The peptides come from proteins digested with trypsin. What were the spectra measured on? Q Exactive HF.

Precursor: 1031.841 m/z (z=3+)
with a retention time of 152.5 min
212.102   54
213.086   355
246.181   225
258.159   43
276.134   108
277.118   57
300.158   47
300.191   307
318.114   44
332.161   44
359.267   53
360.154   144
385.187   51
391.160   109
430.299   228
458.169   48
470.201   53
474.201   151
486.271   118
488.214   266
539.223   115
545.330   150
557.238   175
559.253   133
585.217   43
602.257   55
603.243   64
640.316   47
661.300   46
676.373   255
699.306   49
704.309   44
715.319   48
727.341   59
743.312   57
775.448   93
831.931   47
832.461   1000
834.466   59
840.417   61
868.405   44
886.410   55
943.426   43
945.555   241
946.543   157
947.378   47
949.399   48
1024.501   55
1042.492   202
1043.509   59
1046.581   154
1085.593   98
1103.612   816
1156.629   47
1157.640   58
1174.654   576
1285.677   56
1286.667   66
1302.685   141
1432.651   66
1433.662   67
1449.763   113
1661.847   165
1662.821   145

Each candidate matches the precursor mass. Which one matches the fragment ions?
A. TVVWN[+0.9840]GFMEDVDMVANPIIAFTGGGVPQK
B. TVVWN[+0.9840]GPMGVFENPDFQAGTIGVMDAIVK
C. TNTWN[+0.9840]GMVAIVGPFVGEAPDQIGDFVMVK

B

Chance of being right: 0.95
Explained peaks:
212.102,internal NP
213.086,internal PD
246.181,y(2)
276.134,internal FQ
277.118,internal FE
300.191,b(3)
359.267,y(3)
360.154,internal PDF
385.187,internal PMGV
391.160,internal FEN
430.299,y(4)
486.271,b(4)
488.214,internal FENP
545.330,y(5)
559.253,internal PDFQA
640.316,b(6)-18
661.300,internal PMGVFE
676.373,y(6)
775.448,y(7)
832.461,y(8)
868.405,b(8)-18
886.410,b(8)
943.426,b(9)
945.555,y(9)
1024.501,b(10)-18
1042.492,b(10)
1046.581,y(10)
1085.593,y(11)-18
1103.612,y(11)
1156.629,y(12)-18
1157.640,y(12)-17
1174.654,y(12)
1285.677,y(13)-17
1302.685,y(13)
1432.651,b(13)
1433.662,b(13) M+1
1449.763,y(14)
1661.847,y(16)